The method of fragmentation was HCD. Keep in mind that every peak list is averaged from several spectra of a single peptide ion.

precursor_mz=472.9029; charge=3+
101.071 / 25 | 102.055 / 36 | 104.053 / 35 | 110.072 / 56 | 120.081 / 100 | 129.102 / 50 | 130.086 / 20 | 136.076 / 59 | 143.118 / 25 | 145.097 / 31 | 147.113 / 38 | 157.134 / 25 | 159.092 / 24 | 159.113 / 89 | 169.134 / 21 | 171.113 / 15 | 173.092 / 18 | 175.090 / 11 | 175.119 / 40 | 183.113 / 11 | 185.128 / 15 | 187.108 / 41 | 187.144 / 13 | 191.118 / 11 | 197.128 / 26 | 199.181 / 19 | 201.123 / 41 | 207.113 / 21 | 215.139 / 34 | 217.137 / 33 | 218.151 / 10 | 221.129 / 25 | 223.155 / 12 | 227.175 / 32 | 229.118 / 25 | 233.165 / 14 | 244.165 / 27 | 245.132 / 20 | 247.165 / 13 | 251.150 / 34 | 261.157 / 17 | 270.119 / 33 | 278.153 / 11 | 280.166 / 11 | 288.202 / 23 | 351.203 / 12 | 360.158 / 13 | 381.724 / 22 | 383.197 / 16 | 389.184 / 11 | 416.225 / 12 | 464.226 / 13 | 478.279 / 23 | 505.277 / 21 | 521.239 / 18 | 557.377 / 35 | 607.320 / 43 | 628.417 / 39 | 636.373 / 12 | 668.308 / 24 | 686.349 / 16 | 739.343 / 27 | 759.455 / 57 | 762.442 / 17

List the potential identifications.
#1 HLLNEAAFDQMK (99%)

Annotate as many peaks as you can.
imm(F) 120.081; imm(H) 110.072; y1-H2O 129.102; b5 607.320; y1 147.113; imm(E) 102.055; imm(M) 104.053; b2 251.150; y6 739.343; imm(Q) 101.071; y5 668.308; b4 478.279; y1-NH3 130.086; y4 521.239; a2 223.155; y3-NH3 389.184; y2 278.153

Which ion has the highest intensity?
The m/z 120.081 peak is imm(F), meaning the immonium ion of phenylalanine.

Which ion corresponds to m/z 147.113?
The peak at m/z 147.113 is the ion y1, which here means the last residue (K), charge 1+.

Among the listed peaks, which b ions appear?
b2, b4 and b5.

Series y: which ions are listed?
y1, y2, y4, y5 and y6.